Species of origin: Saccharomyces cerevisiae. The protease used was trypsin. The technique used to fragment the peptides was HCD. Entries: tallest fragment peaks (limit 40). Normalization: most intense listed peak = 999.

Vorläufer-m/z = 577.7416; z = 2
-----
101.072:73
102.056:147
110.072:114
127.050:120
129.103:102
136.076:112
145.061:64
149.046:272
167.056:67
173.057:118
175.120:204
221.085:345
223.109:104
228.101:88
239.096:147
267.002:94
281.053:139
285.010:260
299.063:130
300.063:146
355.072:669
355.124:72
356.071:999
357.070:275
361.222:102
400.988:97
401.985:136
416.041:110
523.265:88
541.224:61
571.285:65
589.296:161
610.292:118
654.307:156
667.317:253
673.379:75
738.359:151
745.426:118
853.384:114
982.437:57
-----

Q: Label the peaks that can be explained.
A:
- 175.120: y1 +R
- 523.265: y4 +FSN
- 610.292: y5 +S
- 667.317: y6 +G
- 738.359: y7 +A
- 853.384: y8 +D
- 982.437: y9 +E
- 173.057: b2 +GD
- 145.061: a2
- 102.056: imm(E)

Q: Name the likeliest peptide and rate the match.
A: GDEDAGSFSNR (prob. 99%)

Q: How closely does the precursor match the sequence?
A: The mass error is +4.4 ppm, as the calculated m/z is 577.7391.